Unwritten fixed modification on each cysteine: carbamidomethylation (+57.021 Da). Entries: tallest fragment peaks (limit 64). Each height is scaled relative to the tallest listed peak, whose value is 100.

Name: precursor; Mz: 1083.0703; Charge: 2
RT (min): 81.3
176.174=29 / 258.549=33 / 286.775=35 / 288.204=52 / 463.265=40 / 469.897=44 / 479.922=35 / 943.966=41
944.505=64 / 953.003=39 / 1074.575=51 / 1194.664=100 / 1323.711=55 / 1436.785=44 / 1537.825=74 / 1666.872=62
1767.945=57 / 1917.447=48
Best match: LFHTETLEHLQEINIATR (very likely, 90%)
Explained intensity: 60% | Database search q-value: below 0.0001 | Protein: Rho guanine nucleotide exchange factor 10-like protein (ARHGEF10L, Q9HCE6) | Organism: Homo sapiens
Peak identities:
mz,ion
944.505,y8
953.003,y16++
1074.575,prec-NH3++
1194.664,y10
1323.711,y11
1436.785,y12
1537.825,y13
1666.872,y14
1767.945,y15

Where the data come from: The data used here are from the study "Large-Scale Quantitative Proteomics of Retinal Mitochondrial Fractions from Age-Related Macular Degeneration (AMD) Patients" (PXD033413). Material from Homo sapiens was analysed. Sample details: material: retinal pigment epithelium, organelle-enriched fraction; clinical group: early AMD (Minnesota Grading System stage 2). Protein digestion was performed with trypsin. The instrument used was Orbitrap Fusion Lumos.